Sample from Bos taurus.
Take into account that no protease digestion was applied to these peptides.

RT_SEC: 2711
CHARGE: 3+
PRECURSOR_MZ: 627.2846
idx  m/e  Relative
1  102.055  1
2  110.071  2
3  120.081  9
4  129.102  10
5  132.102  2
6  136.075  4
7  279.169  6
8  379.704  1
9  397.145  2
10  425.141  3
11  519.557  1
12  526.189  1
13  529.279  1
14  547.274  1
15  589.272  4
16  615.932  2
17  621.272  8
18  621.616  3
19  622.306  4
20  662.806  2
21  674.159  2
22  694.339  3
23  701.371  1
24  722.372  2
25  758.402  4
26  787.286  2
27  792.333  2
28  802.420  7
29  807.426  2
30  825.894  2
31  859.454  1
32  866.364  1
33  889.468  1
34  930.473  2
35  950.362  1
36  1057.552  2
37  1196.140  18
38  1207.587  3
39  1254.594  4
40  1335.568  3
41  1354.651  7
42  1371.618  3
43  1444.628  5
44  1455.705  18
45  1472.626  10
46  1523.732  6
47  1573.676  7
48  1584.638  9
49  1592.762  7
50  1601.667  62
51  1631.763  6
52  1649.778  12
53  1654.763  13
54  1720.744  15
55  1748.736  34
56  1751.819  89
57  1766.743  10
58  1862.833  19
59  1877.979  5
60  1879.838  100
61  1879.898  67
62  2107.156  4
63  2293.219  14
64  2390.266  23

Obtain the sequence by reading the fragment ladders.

Precursor at m/z 627.2846 and 3+, hence neutral mass 1878.832 Da.

Series: y; read from: C-terminus; start: water plus a proton (19.018):
y1 132.102: +113.084 = L/I
y2 279.169: +147.067 = F
y(n) 701.371: +422.202 = residues left unassigned
y(n) 802.420: +101.049 = T
y(n) 930.473: +128.053 = Q
y(n) 1207.587: +277.114 = a gap, perhaps N + Y
y(n) 1354.651: +147.064 = F
y(n) 1455.705: +101.054 = T
y(n) 1592.762: +137.057 = H
y(n) 1649.778: +57.016 = G
Going from the last y ion to the whole peptide (MH+): 230.06 = maybe D + D

We read the b series from the N-terminus, starting from a proton (1.007):
b(n) 425.141: +424.134 = residues left unassigned
b(n) 526.189: +101.048 = T
b(n) 950.362: +424.173 = residues left unassigned
b(n) 1335.568: +385.206 = residues left unassigned
b(n) 1472.626: +137.058 = H
b(n) 1601.667: +129.041 = E
b(n) 1748.736: +147.069 = F
MH+ - H2O - last b ion: 113.09 = L/I

Across the two ladders, b 1335.568 to the complement of y 701.371: 156.09 = R

Partial sequence: [230.06]GHTF[277.114]QTRHEFL. L = Leu or Ile.

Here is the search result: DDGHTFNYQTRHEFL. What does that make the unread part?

The gap of 230.06 is DD, calculated 230.054.
The gap of 277.114 is NY, calculated 277.106.
Peptide mass: 1878.829 Da (calculated).

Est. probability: 99%
Matched peaks: 102.055 = imm E, 110.071 = imm H, 120.081 = imm F, 132.102 = y1, 136.075 = imm Y, 279.169 = y2, 397.145 = a4, 425.141 = b4, 526.189 = b5, 547.274 = y8²⁺, 621.272 = precursor-H2O³⁺, 701.371 = y5, 792.333 = b13-H2O²⁺, 802.420 = y6, 866.364 = b14-NH3²⁺, 930.473 = y7, 950.362 = b8, 1207.587 = y9, 1335.568 = b11, 1354.651 = y10, 1444.628 = a12, 1455.705 = y11, 1472.626 = b12, 1573.676 = a13, 1584.638 = b13-NH3, 1592.762 = y12, 1601.667 = b13, 1631.763 = y13-H2O, 1649.778 = y13, 1720.744 = a14, 1748.736 = b14, 1879.838 = precursor